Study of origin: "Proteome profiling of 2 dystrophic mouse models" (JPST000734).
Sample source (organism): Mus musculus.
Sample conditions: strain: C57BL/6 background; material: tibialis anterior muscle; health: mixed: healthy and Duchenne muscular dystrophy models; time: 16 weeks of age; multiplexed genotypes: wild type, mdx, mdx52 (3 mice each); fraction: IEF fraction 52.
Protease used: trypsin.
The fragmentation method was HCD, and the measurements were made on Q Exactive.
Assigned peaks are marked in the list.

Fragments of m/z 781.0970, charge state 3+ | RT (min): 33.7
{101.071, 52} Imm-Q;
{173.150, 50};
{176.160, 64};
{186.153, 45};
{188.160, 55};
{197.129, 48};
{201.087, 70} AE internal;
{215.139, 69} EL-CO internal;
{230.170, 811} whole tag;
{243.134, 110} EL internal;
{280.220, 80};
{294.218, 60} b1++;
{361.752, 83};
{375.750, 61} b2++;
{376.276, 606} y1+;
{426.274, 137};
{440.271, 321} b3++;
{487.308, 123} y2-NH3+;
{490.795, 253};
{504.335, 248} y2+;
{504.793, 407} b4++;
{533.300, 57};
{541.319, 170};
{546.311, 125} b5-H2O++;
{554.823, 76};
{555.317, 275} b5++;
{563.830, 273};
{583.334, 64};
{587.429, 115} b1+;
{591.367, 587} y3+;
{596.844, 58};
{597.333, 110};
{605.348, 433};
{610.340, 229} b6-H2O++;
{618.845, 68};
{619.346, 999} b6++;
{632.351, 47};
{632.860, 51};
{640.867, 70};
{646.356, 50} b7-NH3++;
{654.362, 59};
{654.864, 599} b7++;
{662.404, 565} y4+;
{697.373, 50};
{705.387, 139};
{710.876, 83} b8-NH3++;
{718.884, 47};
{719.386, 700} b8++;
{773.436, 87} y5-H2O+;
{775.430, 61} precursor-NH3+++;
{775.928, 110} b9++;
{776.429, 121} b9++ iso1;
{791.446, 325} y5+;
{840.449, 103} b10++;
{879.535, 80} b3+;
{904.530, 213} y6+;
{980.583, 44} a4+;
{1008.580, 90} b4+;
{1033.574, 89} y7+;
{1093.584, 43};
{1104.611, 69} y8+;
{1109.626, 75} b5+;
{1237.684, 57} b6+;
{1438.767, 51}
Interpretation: (+229.16)-K(+229.16)YEETQAELEASQK(+229.16) (confidence 0.90)
Formula: C94[13C]12H172N21[15N]3O34
Share of listed intensity explained: 77%
Backbone bonds with an ion: 13 of 13
Protein: Myosin-4 (Myh4, Q5SX39)
Location: 1463-1476
Taxon: Mus musculus
Neutral mass: 2340.269 Da
Residues the ladder does not order: none